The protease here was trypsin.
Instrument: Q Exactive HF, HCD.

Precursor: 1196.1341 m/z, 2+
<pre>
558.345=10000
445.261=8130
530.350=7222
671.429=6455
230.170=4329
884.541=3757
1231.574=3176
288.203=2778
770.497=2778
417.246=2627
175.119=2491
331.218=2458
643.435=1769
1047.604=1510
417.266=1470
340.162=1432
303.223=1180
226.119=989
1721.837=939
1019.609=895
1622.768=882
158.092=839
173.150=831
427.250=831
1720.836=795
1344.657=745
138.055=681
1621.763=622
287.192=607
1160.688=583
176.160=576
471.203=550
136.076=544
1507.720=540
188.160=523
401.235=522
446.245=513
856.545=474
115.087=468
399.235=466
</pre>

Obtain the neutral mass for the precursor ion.
Neutral mass: 2390.254 Da; formula: (m/z − 1.00728) × 2.

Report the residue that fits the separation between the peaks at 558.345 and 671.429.
The match is leucine or isoleucine (L/I): gap 113.084, residue mass 113.084.

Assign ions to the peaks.
175.12  y1 +R
288.20  y2 +L
417.25  y3 +E
1231.57  y10
1344.66  y11 +L
1507.72  y12 +Y
1621.76  y13 +N
1720.84  y14 +V
331.22  b1 +(+229.16)-T
445.26  b2 +N
558.35  b3 +L
671.43  b4 +I
770.50  b5 +V
884.54  b6 +N
1047.60  b7 +Y
1160.69  b8 +L
158.09  y1-NH3
399.24  y3-H2O
427.25  b2-H2O
303.22  a1
417.27  a2
530.35  a3
643.44  a4
856.55  a6
1019.61  a7
226.12  internal-PQ
340.16  internal-PQN
471.20  internal-PQNM
136.08  Y immonium
230.17  whole tag
1622.77  y13 M+1
1721.84  y14 M+1

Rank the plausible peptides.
{"(+229.16)-TNLIVNYLPQNMTQDELR": "secure"}

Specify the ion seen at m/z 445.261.
m/z 445.261 is b2: the first 2 residues (TN), charge 1+.

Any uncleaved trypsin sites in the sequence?
No missed sites.

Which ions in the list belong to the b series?
b1, b2, b3, b4, b5, b6, b7 and b8.